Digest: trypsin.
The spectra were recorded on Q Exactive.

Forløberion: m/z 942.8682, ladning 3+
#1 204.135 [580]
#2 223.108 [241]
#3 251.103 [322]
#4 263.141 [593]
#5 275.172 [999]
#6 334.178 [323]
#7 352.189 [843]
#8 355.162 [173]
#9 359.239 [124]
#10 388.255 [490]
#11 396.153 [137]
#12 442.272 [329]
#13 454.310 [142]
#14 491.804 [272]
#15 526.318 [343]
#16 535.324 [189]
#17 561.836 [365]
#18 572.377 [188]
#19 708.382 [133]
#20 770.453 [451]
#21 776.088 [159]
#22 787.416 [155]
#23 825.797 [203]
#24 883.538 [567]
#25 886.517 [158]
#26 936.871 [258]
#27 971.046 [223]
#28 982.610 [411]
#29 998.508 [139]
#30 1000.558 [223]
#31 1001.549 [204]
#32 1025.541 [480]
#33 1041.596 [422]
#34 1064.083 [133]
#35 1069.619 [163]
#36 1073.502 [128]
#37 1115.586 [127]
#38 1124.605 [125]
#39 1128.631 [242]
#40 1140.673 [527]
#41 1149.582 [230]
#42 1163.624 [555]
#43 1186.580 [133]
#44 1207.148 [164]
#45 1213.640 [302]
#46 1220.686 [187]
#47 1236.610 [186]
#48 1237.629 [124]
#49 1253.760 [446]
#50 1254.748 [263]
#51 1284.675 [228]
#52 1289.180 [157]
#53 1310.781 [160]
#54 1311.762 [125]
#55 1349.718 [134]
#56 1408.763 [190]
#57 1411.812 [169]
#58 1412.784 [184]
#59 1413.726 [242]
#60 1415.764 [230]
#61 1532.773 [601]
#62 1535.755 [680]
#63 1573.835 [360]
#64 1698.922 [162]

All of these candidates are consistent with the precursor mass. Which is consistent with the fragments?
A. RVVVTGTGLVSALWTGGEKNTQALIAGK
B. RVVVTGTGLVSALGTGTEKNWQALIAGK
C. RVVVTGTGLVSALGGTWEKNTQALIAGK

Candidate B, RVVVTGTGLVSALGTGTEKNWQALIAGK.

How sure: confident, 99%
Peaks accounted for: {"204.135": "y2", "275.172": "y3", "388.255": "y4", "572.377": "y6", "886.517": "y8", "1000.558": "y9", "1415.764": "y13", "708.382": "y13++", "1573.835": "y15", "787.416": "y15++", "454.310": "b4", "770.453": "b8", "883.538": "b9", "442.272": "b9++", "982.610": "b10", "491.804": "b10++", "535.324": "b11++", "1140.673": "b12", "1253.760": "b13", "1310.781": "b14", "1698.922": "b18", "971.046": "b20++", "1064.083": "b21++", "1163.624": "b23++", "526.318": "b11-H2O++", "561.836": "b12-H2O++", "936.871": "parent-H2O+++"}